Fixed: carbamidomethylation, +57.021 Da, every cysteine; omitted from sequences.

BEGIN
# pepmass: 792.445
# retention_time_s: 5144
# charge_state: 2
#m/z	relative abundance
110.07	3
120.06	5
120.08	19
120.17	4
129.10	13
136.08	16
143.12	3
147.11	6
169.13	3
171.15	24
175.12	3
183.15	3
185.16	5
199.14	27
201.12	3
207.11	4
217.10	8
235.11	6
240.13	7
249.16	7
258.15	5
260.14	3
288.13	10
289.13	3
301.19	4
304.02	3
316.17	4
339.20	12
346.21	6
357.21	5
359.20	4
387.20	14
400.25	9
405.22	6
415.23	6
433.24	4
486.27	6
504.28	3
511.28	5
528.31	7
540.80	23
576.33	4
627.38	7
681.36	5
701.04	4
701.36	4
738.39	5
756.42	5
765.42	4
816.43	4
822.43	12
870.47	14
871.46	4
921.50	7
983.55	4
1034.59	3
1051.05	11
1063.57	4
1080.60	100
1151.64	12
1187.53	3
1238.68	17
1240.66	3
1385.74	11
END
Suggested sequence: VVFSAPLNEVQGPVK (near certain, 99%)
Theoretical neutral mass: 1582.8719 Da | Intensity explained: 65% | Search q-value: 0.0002 | Observed mass: 1582.875 Da | Residues whose order the peaks leave open: G12-V14
Fragment matches: y1 at 147.11; y4 at 400.25; y5 at 528.31; y6 at 627.38; y7 at 756.42; y8 at 870.47; y9 at 983.55; y10 at 1080.60; y10++ at 540.80; y11 at 1151.64; y11++ at 576.33; y12 at 1238.68; y13 at 1385.74; b2 at 199.14; b3 at 346.21; b4 at 433.24; b5 at 504.28; y1-H2O at 129.10; y5-NH3 at 511.28; y10-NH3 at 1063.57; b4-H2O at 415.23; b5-H2O at 486.27; a2 at 171.15; int(FS-CO) at 207.11; int(FS-H2O) at 217.10; int(FS) at 235.11; int(VFSA) at 405.22; int(PLNEVQ) at 681.36; Imm-F at 120.08

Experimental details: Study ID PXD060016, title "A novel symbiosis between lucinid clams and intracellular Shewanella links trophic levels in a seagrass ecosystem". Gill proteins extracted in SDT buffer and digested with trypsin by FASP; 800 ng of peptides separated on a 75 cm C18 column with a 140 min gradient; Q Exactive HF data-dependent top-15 HCD acquisition. Sample details: organism: Loripes orbiculatus with symbionts (Candidatus Thiodiazotropha taylori, Shewanella sp.); material: gill tissue; setting: intertidal seagrass sediment. Digestion enzyme: trypsin. Fragment spectra were generated by HCD and measured on Q Exactive HF.